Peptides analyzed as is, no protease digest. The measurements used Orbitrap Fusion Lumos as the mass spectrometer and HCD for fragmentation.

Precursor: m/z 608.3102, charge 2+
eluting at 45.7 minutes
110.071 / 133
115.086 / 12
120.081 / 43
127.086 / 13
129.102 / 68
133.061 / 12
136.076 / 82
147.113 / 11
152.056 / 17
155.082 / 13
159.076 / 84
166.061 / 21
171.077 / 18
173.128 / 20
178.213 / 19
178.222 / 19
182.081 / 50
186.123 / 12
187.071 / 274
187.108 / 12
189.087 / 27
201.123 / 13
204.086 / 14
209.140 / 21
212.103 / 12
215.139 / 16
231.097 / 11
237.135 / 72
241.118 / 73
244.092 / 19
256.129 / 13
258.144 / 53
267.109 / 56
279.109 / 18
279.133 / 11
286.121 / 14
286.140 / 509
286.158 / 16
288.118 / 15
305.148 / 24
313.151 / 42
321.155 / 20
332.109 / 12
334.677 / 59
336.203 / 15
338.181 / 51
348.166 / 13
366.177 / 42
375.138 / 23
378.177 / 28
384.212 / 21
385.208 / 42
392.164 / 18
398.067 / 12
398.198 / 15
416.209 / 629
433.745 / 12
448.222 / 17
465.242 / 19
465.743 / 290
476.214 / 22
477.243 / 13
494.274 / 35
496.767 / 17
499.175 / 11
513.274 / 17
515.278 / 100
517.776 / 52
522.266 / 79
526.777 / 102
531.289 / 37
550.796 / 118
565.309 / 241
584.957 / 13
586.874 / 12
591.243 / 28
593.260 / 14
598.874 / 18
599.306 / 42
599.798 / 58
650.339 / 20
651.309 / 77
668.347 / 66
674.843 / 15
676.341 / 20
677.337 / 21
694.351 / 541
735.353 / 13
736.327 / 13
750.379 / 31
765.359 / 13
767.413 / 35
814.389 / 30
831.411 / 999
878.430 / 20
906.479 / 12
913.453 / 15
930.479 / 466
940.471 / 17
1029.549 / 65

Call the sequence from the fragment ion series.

Precursor: m/z 608.3102; charge: 2+; neutral mass: 1214.606 Da.

The y series is read from the C-terminus and starts from water plus a proton (19.018):
y1 182.081: +163.063 = Y
y2 338.181: +156.100 = R
y4 565.309: +227.128 = maybe A + R, or L/I + N, or Q + V; order not shown
y5 694.351: +129.042 = E
y6 831.411: +137.060 = H
y7 930.479: +99.068 = V
y8 1029.549: +99.070 = V
What is left from the last y ion to MH+: 186.06 = maybe W, or A + D, or E + G; order not shown

We read the b series from the N-terminus, starting from a proton (1.007):
b(n) 187.071: +186.064 = maybe W, or A + D, or E + G; order not shown
b(n) 286.140: +99.069 = V
b(n) 385.208: +99.068 = V
b(n) 522.266: +137.058 = H
b(n) 651.309: +129.043 = E
b(n) 750.379: +99.070 = V
b(n) 878.430: +128.051 = Q
MH+ - H2O - last b ion: 319.17 = maybe R + Y; order not shown

Putting the steps together: {186.064}VVHEVQRY. This is not a full sequence.

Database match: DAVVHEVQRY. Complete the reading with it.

The gap of 186.064 is DA, calculated 186.064.
Total: 1214.604 Da calculated, 1214.606 Da from the precursor.

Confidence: very high, 99%
Peak labels: 110.071 is imm(H) | 136.076 is imm(Y) | 159.076 is a2 | 182.081 is y1 | 187.071 is b2 | 209.140 is int VH-CO | 237.135 is int VH | 258.144 is a3 | 267.109 is int HE | 286.140 is b3 | 321.155 is y2-NH3 | 336.203 is int VVH | 338.181 is y2 | 348.166 is int VHE-H2O | 366.177 is int VHE | 385.208 is b4 | 416.209 is y6(2+) | 465.242 is int VVHE | 465.743 is y7(2+) | 494.274 is a5 | 515.278 is y8(2+) | 517.776 is b9(2+) | 522.266 is b5 | 550.796 is y9(2+) | 565.309 is y4 | 599.306 is precursor-H2O(2+) | 599.798 is precursor-NH3(2+) | 651.309 is b6 | 676.341 is y5-H2O | 694.351 is y5 | 750.379 is b7 | 814.389 is y6-NH3 | 831.411 is y6 | 878.430 is b8 | 913.453 is y7-NH3 | 930.479 is y7 | 1029.549 is y8